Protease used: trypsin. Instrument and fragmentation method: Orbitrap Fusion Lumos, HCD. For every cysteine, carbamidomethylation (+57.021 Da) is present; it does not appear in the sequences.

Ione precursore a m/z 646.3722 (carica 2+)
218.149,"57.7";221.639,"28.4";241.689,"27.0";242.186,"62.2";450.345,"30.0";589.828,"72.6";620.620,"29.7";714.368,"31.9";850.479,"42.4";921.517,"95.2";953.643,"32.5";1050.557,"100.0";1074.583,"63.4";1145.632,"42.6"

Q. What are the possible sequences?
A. LKEAGNKAYVAK, probability 0.99

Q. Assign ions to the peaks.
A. y2 = 218.149, b2 = 242.186, y11(2+) = 589.828, y8 = 850.479, y9 = 921.517, y10 = 1050.557, b10 = 1074.583, b11 = 1145.632

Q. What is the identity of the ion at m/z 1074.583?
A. Ion b10 is the peak at m/z 1074.583: the first 10 residues (LKEAGNKAYV), charge 1+.

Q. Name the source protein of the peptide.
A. Mitochondrial import receptor subunit-like protein (CTHT_0062880, G0SE88, Chaetomium thermophilum), residues 134 to 145.